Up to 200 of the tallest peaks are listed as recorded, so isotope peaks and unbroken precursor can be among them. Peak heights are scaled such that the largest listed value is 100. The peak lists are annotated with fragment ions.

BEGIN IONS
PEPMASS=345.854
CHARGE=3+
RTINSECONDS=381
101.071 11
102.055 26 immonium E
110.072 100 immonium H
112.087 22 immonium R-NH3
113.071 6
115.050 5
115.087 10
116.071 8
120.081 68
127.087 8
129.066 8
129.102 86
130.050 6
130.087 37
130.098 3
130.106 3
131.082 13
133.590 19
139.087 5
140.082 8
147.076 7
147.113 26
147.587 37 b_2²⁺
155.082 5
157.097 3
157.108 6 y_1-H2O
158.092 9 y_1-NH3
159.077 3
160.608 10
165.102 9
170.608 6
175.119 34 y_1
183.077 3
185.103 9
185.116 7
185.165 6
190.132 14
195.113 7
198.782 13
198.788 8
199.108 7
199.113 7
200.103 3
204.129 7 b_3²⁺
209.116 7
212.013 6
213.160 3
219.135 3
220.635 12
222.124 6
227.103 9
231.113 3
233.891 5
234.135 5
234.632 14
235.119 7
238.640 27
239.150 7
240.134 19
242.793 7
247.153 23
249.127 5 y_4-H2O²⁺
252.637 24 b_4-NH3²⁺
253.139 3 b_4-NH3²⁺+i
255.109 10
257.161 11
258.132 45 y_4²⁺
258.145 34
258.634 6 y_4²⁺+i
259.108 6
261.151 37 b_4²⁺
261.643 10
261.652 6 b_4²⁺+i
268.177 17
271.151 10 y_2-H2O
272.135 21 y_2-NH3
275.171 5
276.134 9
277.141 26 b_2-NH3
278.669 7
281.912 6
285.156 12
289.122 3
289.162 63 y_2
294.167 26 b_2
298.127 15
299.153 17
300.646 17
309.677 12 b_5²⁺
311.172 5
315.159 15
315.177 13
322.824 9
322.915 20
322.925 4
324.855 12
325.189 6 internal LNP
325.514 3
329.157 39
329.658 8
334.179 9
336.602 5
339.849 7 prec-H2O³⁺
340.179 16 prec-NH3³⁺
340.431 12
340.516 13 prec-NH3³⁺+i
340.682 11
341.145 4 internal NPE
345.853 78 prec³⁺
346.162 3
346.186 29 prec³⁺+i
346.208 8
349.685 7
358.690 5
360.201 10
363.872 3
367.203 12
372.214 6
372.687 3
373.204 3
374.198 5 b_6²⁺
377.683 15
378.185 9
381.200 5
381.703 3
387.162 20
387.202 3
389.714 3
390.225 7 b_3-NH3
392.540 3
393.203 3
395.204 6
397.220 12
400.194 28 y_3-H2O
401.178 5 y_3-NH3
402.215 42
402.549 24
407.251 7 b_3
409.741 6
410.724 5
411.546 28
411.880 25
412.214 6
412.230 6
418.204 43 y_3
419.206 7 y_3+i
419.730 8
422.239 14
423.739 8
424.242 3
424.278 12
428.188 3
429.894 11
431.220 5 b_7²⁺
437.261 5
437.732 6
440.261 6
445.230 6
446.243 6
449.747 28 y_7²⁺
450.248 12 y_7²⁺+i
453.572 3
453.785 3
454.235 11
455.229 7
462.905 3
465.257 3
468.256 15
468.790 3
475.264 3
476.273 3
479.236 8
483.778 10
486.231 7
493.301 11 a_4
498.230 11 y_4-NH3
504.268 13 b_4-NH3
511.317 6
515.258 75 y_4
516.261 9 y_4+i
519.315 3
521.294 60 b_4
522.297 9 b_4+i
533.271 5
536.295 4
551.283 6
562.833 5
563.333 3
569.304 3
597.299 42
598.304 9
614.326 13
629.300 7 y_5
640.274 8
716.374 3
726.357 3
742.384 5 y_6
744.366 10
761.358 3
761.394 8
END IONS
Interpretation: HRLNPENR
Estimated confidence: secure
Alternative assignments: none close
PTMs: none
Elemental formula: C42H70N18O13
Calculated monoisotopic mass: 1034.5370 Da
Source protein: Peroxisomal membrane protein PMP34 (SLC25A17, O43808)
Location: 235-242
Measured neutral mass: 1034.540 Da

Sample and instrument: The sample is from Homo sapiens. Conditions of this sample: strain: HEK293; material: cells; fraction: 02. Enzyme: trypsin. Precursor fragmentation: HCD.